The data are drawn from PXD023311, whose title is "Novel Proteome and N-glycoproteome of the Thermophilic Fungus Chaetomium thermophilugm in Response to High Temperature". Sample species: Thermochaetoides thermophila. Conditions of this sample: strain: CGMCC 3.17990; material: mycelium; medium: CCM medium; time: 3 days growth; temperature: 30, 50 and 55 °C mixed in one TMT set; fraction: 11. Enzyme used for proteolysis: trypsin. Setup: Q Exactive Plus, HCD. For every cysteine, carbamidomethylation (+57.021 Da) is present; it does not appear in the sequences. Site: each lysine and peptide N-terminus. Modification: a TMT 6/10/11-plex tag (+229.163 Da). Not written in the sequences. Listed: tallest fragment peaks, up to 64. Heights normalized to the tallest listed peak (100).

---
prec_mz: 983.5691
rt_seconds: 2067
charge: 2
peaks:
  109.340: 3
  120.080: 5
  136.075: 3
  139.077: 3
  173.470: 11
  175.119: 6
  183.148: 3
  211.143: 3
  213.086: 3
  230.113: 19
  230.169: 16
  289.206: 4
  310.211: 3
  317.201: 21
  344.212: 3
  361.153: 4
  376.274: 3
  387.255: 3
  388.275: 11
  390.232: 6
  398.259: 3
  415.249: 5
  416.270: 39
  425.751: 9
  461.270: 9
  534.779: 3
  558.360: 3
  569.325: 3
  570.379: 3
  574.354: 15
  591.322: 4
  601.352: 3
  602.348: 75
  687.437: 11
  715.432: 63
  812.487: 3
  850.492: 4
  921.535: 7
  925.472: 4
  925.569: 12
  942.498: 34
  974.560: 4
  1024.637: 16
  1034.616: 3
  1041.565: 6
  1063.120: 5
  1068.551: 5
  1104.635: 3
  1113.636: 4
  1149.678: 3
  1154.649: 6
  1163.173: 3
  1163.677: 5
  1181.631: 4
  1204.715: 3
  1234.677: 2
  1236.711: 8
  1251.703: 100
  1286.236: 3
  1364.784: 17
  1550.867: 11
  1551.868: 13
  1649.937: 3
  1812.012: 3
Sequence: SVWLPLVPELTAANAR, probability 99%
Mods: only the fixed ones
Precursor mass error: -0.7 ppm
Backbone bonds with an ion: 8 of 15
Fragment ions: 1251.703 is y12; 602.348 is b3; 715.432 is b4; 416.270 is b2; 942.498 is y9; 317.201 is b1; 1364.784 is y13; 1024.637 is b7; 230.169 is tag ion; 574.354 is a3; 1551.868 is y14 isotope; 925.569 is b6; 388.275 is a2; 687.437 is a4; 1550.867 is y14; 1041.565 is y10; 1154.649 is y11; 175.119 is y1; 289.206 is a1; 974.560 is precursor-H2O++; 925.472 is y9-NH3; 211.143 is internal-LP; 1649.937 is y15; 398.259 is b2-H2O; 310.211 is internal-PLV; 812.487 is b5; 183.148 is internal-LP-CO; 1234.677 is y12-NH3